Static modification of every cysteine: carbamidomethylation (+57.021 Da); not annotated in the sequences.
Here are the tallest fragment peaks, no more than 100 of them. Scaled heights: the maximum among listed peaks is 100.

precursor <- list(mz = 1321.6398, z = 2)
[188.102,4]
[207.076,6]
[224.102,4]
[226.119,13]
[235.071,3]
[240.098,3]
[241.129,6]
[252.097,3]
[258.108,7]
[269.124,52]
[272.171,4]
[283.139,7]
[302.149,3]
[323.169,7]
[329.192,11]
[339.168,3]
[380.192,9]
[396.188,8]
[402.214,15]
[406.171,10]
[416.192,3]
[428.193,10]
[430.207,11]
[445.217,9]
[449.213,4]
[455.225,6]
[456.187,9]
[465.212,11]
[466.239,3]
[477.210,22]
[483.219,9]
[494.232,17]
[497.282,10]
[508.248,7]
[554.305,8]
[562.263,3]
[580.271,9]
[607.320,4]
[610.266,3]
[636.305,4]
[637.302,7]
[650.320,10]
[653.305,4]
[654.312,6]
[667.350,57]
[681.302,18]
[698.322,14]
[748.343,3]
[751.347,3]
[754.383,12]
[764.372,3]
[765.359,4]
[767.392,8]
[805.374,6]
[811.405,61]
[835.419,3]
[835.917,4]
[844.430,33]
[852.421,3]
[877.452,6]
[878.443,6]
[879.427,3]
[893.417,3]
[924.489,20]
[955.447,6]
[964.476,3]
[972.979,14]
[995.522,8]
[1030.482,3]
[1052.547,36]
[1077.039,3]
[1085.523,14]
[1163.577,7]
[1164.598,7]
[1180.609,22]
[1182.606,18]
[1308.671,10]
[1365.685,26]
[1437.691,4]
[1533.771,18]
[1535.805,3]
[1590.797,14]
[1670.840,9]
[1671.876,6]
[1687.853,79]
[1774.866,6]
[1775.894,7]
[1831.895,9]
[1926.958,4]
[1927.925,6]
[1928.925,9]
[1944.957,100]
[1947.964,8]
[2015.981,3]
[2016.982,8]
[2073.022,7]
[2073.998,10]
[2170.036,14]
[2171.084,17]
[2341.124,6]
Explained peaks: {"y_2 +PR": 272.171, "y_3 +G": 329.192, "y_5 +PA": 497.282, "y_6 +G": 554.305, "y_7 +P[Oxidation]": 667.350, "y_8 +S": 754.383, "y_9 +G": 811.405, "y_10 +I": 924.489, "y_11 +A": 995.522, "y_12 +G": 1052.547, "y_13 +Q": 1180.609, "y_14 +Q": 1308.671, "y_15 +G": 1365.685, "y_17 +PA": 1533.771, "y_17(2+)": 767.392, "y_18 +G": 1590.797, "y_19 +P": 1687.853, "y_19(2+)": 844.430, "y_20 +S": 1774.866, "y_22 +P[Oxidation]G": 1944.957, "y_22(2+)": 972.979, "y_23 +A": 2015.981, "y_24 +G": 2073.022, "y_25 +P": 2170.036, "y_25(2+)": 1085.523, "y_27 +GN": 2341.124, "b_3 +GFP": 302.149, "b_8": 698.322, "y_7-NH3": 650.320, "y_13-NH3": 1163.577, "y_19-NH3": 1670.840, "y_19-H2O(2+)": 835.419, "y_19-NH3(2+)": 835.917, "y_20-NH3(2+)": 879.427, "y_22-H2O": 1926.958, "y_22-NH3": 1927.925, "y_22-NH3(2+)": 964.476, "b_5-NH3": 456.187, "b_7-NH3": 610.266, "b_8-NH3": 681.302, "internal-PGA": 226.119, "internal-P[Oxidation]GS-H2O": 240.098, "internal-P[Oxidation]GS": 258.108, "internal-PGN": 269.124, "internal-GPAG": 283.139, "internal-PGPA": 323.169, "internal-PGAP[Oxidation]": 339.168, "internal-PGPAG": 380.192, "internal-PGAP[Oxidation]G": 396.188, "internal-FPGN": 416.192, "internal-PGAP[Oxidation]GS": 483.219, "internal-PGNPGA": 494.232, "internal-PGPAGQ": 508.248, "y_22-NH3 M+1": 1928.925}
Top hit: GFPGNPGAP[Oxidation]GSPGPAGQQGAIGSP[Oxidation]GPAGPR [likely]

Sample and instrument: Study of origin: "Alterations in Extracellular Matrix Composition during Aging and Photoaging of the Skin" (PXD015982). Organism of origin: Homo sapiens. Conditions of this sample: material: skin, inner arm (sun-protected); extract: insoluble ECM fraction (CNBr digest). Proteolysis was carried out with trypsin. Acquisition was done on LTQ Orbitrap Velos.